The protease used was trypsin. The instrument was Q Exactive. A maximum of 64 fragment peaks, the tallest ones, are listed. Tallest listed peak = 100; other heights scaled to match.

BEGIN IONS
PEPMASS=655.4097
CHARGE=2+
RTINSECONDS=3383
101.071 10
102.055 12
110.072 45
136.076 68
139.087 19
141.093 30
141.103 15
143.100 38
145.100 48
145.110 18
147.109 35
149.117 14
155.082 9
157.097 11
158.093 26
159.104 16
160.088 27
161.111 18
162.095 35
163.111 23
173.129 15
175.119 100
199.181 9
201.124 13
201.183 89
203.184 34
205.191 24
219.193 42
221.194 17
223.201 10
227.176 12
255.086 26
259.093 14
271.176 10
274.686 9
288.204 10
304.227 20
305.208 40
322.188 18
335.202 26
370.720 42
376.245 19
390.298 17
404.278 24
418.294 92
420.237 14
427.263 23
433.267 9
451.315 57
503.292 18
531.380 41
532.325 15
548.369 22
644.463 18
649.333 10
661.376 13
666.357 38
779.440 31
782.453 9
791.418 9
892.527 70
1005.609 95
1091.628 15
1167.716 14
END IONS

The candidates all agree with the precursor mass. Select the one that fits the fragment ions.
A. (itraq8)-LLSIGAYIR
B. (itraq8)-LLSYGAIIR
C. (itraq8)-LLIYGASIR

C, peptide (itraq8)-LLIYGASIR.

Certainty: 99%
Identified fragments: 136.08 imm Y, 158.09 y1-NH3+, 175.12 y1+, 271.18 y2-NH3+, 288.20 y2+, 390.30 a1+, 418.29 b1+, 503.29 y5+, 531.38 b2+, 644.46 b3+, 649.33 y6-NH3+, 666.36 y6+, 779.44 y7+, 892.53 y8+